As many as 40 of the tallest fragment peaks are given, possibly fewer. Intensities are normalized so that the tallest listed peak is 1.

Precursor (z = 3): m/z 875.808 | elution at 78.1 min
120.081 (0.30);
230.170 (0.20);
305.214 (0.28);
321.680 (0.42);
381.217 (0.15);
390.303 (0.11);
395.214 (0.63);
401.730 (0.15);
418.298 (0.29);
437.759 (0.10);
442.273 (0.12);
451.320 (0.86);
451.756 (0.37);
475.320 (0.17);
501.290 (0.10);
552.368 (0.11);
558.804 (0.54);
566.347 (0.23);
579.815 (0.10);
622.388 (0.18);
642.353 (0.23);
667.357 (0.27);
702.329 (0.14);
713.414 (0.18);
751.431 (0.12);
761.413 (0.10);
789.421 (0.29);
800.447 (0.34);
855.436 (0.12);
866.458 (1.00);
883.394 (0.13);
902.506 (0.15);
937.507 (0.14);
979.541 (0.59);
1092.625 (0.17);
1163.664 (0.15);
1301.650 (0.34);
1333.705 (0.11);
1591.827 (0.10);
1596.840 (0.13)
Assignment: (+304.21)-LGFEDLIAEPPTTHSFDK(+304.21)
Estimated probability: 99%
Bonds covered: 14 of 17
Protein's organism: Rattus norvegicus
Measured neutral mass: 2624.402 Da
Residues whose order the peaks leave open: P10-T13
Peak identities:
mz,ion
120.08,immonium F
305.21,whole tag
390.30,a1
418.30,b1
451.32,y1
475.32,b2
566.35,y2
622.39,b3
667.36,y9^2+
713.41,y3
751.43,b4
800.45,y4
866.46,b5
937.51,y5
979.54,b6
1092.63,b7
1163.66,b8
1333.71,y9

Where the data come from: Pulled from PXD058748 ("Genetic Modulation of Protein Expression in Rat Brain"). The biological source of the sample is Rattus norvegicus. Sample conditions: material: whole brain. Enzyme: trypsin. The peptide ions were fragmented by HCD; the mass spectrometer was Orbitrap Fusion.